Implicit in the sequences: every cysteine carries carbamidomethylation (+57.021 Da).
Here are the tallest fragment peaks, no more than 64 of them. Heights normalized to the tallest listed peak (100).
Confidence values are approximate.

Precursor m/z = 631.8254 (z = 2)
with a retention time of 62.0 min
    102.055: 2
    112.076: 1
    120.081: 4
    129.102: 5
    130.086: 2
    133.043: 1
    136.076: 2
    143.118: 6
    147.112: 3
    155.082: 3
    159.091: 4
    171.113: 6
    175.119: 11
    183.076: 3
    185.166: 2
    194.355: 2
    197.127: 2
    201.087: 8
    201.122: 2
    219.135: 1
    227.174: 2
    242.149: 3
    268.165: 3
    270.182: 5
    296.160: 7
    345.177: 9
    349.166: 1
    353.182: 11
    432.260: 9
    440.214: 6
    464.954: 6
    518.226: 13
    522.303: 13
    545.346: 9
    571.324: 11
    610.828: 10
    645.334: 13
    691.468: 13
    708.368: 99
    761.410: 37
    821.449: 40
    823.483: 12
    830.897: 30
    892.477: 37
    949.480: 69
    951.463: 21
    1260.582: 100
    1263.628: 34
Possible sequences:
- EALGMTDLWVK - 99%
PTMs: none
Chemical formula: C57H91N13O17S
Monoisotopic mass: 1261.6377 Da
Precursor mass error: -1.1 ppm
Share of listed intensity explained: 25%
Order not shown by the fragments: E1-A2, G4-M5, T6-D7, W9-V10
Fragment matches: 102.055 [a1] | 129.102 [y1-H2O] | 130.086 [y1-NH3] | 147.112 [y1] | 159.091 [Imm-W] | 183.076 [b2-H2O] | 201.087 [b2] | 242.149 [internal ALG] | 296.160 [b3-H2O] | 353.182 [b4-H2O] | 432.260 [y3] | 545.346 [y4] | 761.410 [y6] | 949.480 [y8]

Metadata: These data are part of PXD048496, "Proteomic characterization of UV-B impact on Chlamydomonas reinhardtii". Sample species: Chlamydomonas reinhardtii. Experimental condition: material: cells, membrane-enriched pellet; treatment: UV-B; time: 16 h; medium: High Salt Medium. The proteins underwent trypsin digestion. The instrument used was Q Exactive HF.